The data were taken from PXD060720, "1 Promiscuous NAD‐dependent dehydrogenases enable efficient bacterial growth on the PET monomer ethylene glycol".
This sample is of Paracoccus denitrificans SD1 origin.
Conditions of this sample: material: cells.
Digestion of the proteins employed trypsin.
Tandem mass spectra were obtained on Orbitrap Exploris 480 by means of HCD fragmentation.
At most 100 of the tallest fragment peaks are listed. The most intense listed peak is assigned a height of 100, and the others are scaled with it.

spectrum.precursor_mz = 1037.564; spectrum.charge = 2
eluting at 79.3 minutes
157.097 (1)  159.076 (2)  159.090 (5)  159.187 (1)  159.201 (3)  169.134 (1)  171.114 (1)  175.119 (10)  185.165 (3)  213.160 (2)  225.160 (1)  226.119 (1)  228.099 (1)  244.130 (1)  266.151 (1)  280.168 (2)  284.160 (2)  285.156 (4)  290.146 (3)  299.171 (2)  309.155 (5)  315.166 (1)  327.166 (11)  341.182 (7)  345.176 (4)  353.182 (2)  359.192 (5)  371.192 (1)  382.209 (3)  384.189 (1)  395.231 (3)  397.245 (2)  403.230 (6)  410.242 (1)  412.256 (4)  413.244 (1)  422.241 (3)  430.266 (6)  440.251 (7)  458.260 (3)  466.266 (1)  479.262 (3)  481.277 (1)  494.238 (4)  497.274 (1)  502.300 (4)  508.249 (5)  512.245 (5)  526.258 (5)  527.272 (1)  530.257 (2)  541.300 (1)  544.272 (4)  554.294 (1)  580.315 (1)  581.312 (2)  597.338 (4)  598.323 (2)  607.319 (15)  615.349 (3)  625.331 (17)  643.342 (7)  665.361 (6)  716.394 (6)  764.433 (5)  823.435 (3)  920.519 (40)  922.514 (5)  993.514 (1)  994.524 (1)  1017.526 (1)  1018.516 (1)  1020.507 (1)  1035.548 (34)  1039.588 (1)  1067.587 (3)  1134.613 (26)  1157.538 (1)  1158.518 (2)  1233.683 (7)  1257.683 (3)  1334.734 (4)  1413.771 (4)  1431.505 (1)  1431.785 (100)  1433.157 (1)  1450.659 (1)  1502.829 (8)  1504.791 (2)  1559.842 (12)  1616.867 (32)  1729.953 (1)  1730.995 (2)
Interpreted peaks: y1 at 175.119, y2 at 290.146, y3 at 403.230, y4 at 502.300, y5 at 665.361, y6 at 764.433, y8 at 920.519, y9 at 1035.548, y10 at 1134.613, y11 at 1233.683, y12 at 1334.734, y13 at 1431.785, y13++ at 716.394, y14 at 1502.829, y15 at 1559.842, y16 at 1616.867, y17 at 1729.953, b2 at 157.097, b3 at 244.130, b4 at 345.176, b5 at 458.260, b8 at 643.342, b12 at 1039.588, y9-NH3 at 1018.516, y13-H2O at 1413.771, b3-H2O at 226.119, b4-H2O at 327.166, b5-H2O at 440.251, b6-H2O at 497.274, b7-H2O at 554.294, b8-H2O at 625.331, b10-H2O at 823.435, a5 at 430.266, a8 at 615.349, internal-IG at 171.114, internal-VL-CO at 185.165, internal-VL at 213.160, internal-IGGA at 299.171, internal-GSTI at 359.192, internal-VVN(deam)G at 371.192, internal-PTVV at 397.245
Sequences that fit:
#1 VGSTIGGAPTVVN(deam)GVVYVLDR [99%]
Formula: C92H152N24O30
Backbone bonds with an ion: 18 of 20
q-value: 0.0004
Protein's organism: Paracoccus denitrificans
Precursor neutral mass: 2073.113 Da